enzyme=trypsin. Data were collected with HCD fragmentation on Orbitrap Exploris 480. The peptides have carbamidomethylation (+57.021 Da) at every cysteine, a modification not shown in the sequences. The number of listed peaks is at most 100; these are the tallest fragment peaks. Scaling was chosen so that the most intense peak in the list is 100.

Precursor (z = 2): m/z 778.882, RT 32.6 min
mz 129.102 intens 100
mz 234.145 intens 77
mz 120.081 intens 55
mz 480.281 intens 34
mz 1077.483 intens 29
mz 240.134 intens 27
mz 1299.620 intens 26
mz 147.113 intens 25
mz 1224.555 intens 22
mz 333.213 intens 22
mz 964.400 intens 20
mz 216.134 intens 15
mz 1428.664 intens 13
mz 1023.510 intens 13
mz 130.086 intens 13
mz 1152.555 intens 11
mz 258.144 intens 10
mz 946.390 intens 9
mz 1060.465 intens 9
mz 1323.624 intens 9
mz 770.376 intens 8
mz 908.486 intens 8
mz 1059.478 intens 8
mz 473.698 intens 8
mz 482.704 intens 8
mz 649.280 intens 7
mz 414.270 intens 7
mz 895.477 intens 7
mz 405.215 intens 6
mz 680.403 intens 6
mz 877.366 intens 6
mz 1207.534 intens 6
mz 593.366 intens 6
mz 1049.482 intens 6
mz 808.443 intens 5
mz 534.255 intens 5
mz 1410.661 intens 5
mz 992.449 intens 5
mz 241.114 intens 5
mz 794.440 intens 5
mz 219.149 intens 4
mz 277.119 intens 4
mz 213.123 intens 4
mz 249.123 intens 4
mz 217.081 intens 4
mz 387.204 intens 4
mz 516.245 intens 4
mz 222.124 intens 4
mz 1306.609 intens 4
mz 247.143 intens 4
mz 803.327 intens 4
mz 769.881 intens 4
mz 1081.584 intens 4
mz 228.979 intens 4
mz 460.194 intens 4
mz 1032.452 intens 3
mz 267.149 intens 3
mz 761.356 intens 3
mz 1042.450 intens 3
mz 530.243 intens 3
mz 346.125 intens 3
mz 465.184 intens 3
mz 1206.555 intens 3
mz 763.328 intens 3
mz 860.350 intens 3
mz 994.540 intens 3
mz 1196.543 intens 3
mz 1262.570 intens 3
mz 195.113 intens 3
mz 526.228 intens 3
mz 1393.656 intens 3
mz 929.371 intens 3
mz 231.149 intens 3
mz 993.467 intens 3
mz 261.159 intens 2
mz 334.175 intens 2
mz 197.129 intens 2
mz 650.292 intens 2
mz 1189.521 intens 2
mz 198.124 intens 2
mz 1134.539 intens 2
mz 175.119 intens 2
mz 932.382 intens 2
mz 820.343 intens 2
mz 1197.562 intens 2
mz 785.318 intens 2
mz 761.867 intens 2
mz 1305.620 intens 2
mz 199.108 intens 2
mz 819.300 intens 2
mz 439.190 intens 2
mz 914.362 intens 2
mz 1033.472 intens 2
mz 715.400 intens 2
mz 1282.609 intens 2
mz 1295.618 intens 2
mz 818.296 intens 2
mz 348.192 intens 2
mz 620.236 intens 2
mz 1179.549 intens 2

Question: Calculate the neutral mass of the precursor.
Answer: The neutral mass is 1555.749 Da, from (m/z − 1.00728) × 2.

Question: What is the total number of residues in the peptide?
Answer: Residue count: 13.

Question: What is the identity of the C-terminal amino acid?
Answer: Lysine, K.

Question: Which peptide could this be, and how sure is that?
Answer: KEFEDNNSIFVSK (confidence 0.99)

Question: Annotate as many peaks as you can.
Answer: 120.081 F immonium, 129.102 y1-H2O, 130.086 y1-NH3, 147.113 y1, 216.134 y2-H2O, 219.149 int. FV-CO, 234.145 y2, 240.134 b2-H2O, 247.143 int. FV, 249.123 int. EF-CO, 258.144 b2, 261.159 int. IF, 277.119 int. EF, 333.213 y3, 334.175 int. FVS, 348.192 int. SIF, 387.204 b3-H2O, 405.215 b3, 439.190 b7++, 473.698 b8-H2O++, 480.281 y4, 482.704 b8++, 516.245 b4-H2O, 530.243 b9-H2O++, 534.255 b4, 593.366 y5, 649.280 b5, 680.403 y6, 763.328 b6, 769.881 precursor-H2O++, 770.376 precursor-NH3++, 794.440 y7, 860.350 b7-NH3, 877.366 b7, 908.486 y8, 946.390 b8-H2O, 964.400 b8, 1023.510 y9, 1059.478 b9-H2O, 1060.465 b9-NH3, 1077.483 b9, 1134.539 y10-H2O, 1152.555 y10, 1207.534 b10-NH3, 1224.555 b10, 1295.618 a11, 1299.620 y11, 1305.620 b11-H2O, 1323.624 b11, 1410.661 b12, 1428.664 y12

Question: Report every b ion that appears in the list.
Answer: b2, b3, b4, b5, b6, b7, b8, b9, b10, b11 and b12.